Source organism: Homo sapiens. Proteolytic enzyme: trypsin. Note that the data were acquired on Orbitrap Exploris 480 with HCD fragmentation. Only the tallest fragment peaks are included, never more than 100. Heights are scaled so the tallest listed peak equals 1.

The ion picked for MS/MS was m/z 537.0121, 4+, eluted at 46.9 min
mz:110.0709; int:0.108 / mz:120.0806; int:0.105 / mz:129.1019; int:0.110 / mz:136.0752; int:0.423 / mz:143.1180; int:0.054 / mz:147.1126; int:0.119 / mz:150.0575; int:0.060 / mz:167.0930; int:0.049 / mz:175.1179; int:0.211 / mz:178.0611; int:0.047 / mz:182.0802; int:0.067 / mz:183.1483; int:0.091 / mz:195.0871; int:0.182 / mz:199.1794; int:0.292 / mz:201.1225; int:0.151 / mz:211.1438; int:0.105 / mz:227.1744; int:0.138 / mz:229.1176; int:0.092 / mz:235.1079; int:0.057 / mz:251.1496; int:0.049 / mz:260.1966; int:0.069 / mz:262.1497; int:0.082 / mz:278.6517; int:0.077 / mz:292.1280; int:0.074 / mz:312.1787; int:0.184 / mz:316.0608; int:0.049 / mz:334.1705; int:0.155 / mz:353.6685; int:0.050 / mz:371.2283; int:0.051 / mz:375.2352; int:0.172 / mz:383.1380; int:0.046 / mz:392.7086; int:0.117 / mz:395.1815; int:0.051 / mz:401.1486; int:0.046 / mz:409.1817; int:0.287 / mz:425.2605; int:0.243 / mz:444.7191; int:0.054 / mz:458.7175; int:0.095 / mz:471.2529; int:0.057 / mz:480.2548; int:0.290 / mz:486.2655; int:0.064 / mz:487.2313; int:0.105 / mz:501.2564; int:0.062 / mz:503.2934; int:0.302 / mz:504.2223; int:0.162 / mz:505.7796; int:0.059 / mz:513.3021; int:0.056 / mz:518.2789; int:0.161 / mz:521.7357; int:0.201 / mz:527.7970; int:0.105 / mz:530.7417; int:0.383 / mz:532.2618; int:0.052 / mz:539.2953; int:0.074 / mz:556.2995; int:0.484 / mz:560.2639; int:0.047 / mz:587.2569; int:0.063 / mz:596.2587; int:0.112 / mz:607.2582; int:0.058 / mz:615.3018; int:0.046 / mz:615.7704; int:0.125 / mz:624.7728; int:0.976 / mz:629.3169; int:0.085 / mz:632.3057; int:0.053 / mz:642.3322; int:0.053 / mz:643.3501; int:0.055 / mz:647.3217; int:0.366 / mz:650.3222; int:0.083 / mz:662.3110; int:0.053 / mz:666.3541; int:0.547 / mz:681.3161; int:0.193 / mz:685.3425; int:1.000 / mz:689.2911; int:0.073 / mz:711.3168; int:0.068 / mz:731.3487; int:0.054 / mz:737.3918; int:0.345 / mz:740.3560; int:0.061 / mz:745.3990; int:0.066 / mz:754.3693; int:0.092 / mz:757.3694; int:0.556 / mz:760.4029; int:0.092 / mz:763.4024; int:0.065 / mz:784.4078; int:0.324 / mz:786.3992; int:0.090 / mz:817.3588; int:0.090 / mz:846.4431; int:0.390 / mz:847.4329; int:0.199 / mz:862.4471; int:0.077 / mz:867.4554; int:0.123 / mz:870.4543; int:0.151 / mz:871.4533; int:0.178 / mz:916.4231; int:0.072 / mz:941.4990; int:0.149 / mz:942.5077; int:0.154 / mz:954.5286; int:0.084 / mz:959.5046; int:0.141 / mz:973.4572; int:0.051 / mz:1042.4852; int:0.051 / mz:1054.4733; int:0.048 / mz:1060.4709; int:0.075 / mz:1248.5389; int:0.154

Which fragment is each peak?
175.1179: y1+ +R; 312.1787: y2+ +H; 425.2605: y3+ +L; 556.2995: y4+ +M; 278.6517: y4++; 685.3425: y5+ +E; 229.1176: y5+++; 784.4078: y6+ +V; 392.7086: y6++; 954.5286: y8+ +GL; 615.3018: y11++ +GSM; 195.0871: b2+ +GH; 560.2639: b5+ +LDH; 689.2911: b6+ +E; 817.3588: b7+ +Q; 409.1817: b7++; 916.4231: b8+ +V; 458.7175: b8++; 973.4572: b9+ +G; 487.2313: b9++; 1060.4709: b10+ +S; 530.7417: b10++; 596.2587: b11++ +M; 1248.5389: b12+ +G; 624.7728: b12++; 681.3161: b13++ +L; 334.1705: y5-H2O++; 1042.4852: b10-H2O+; 521.7357: b10-H2O++; 587.2569: b11-H2O++; 615.7704: b12-H2O++; 167.0930: a2+; 532.2618: a5+; 251.1496: HL internal; 110.0709: immonium H

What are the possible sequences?
GHLDHEQVGSMGLVEMLHR, probability 99%
Probably co-isolated: KLEAAEDIAYQLSR (3+, m/z 536.28): 262.1497: y2+; 371.2283: b3+; 375.2352: y3+; 503.2934: y4+; 513.3021: b5+; 666.3541: y5+; 737.3918: y6+; 757.3694: b7+; 870.4543: b8+